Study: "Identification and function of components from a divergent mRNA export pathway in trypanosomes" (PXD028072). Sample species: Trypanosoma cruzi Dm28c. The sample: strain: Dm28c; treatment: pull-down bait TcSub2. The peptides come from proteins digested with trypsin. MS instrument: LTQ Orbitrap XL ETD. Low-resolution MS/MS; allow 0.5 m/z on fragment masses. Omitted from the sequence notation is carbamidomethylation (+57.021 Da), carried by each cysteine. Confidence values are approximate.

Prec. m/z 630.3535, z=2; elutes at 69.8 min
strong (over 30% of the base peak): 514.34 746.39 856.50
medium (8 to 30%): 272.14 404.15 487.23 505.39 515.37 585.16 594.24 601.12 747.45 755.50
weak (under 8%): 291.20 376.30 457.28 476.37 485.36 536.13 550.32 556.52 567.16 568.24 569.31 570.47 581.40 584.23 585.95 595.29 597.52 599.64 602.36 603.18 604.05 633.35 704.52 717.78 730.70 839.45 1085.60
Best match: [+27.9949]-VYITQIPLER [90%]
Elemental formula: C58H94N14O17; Monoisotopic mass: 1258.6921 Da; Intensity explained: 71%; Backbone bonds with an ion: 6 of 9; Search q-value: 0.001; Order not shown by the fragments: V1-Y2, P7-E9
Labelled peaks: 291.20 b2 | 376.30 a3 | 404.15 b3 | 485.36 y8(2+) | 487.23 b4-H2O | 505.39 b4 | 514.34 y4 | 515.37 y4 M+1 | 633.35 b5 | 746.39 b6 | 747.45 b6 M+1 | 755.50 y6 | 839.45 y7-NH3 | 856.50 y7 | 1085.60 b9